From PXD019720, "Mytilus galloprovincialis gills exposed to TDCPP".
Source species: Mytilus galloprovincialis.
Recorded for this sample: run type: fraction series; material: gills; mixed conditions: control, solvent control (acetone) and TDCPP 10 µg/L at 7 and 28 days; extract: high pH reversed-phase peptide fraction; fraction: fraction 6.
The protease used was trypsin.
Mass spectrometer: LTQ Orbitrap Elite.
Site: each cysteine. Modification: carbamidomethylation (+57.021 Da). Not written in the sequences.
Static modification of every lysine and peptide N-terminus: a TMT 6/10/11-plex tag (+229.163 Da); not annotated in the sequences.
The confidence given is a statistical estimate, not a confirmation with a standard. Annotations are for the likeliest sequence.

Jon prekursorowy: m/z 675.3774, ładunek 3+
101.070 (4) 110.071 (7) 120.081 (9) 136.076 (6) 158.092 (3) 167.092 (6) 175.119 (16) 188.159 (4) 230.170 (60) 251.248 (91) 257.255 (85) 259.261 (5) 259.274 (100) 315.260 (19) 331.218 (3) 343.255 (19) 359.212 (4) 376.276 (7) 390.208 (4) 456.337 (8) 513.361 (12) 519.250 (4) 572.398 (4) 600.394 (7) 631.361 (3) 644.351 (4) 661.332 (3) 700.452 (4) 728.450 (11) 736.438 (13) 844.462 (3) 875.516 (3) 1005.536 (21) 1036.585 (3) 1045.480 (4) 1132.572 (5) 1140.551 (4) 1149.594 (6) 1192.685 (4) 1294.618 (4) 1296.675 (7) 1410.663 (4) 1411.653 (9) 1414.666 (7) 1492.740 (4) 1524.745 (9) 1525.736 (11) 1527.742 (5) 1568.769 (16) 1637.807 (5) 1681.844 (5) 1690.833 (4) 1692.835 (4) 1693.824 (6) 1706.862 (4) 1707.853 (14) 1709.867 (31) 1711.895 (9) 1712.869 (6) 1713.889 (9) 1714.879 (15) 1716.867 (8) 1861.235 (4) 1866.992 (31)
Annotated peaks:
- y1 +R, 175.119
- y3 +NT, 390.208
- y4 +E, 519.250
- y6 +KE, 1005.536
- y8 +GS, 1149.594
- y9 +F, 1296.675
- y12 +GSQ, 1568.769
- y13 +I, 1681.844
- b1 +I, 343.255
- b2 +I, 456.337
- b3 +G, 513.361
- b4 +S, 600.394
- b5 +Q, 728.450
- b6 +F, 875.516
- y1-NH3, 158.092
- y8-NH3, 1132.572
- a1, 315.260
- a4, 572.398
- a5, 700.452
- internal GSKE, 631.361
- imm. Q, 101.070
- imm. F, 120.081
- tag ion, 230.170
Best hit: IIGSQFGSKEENTR 99%
Explained intensity: 31%
Cleavages seen: 10 of 13
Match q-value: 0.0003
Source protein: Stalled ribosome sensor GCN1-like N-terminal domain-containing protein (MGAL_10B058950, A0A8B6DES8)
Taxon: Mytilus galloprovincialis
Measured neutral mass: 2023.110 Da